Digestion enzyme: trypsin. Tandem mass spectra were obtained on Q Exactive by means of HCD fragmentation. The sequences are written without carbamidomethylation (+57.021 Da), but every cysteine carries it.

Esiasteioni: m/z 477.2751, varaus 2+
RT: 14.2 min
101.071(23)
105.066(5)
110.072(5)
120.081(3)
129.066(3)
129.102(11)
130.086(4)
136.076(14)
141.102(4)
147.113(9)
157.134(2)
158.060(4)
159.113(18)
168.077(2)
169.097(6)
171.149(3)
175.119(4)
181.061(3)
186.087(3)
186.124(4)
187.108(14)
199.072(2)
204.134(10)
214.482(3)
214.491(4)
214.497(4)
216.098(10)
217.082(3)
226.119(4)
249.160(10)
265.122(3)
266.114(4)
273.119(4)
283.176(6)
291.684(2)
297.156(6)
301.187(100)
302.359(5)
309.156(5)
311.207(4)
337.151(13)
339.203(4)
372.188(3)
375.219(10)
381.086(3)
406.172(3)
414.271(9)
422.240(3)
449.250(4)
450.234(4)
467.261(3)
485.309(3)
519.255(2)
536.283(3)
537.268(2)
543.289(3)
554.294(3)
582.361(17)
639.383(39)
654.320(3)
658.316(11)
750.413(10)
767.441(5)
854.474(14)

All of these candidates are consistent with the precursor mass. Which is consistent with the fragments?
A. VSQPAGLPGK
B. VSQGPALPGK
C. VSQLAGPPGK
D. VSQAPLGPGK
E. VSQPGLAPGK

Option: B; peptide: VSQGPALPGK.

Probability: 0.99
Peak labels: y1 (147.11); y2 (204.13); y3 (301.19); y4 (414.27); y5 (485.31); y6 (582.36); y6++ (291.68); y7 (639.38); y8 (767.44); y9 (854.47); b2 (187.11); b4 (372.19); b8 (750.41); y1-H2O (129.10); y1-NH3 (130.09); y2-H2O (186.12); y3-H2O (283.18); b2-H2O (169.10); b3-H2O (297.16); a2 (159.11); internal-QG (186.09); internal-SQ (216.10); internal-GPA (226.12); internal-SQG (273.12); internal-GPAL (339.20); immonium Q (101.07)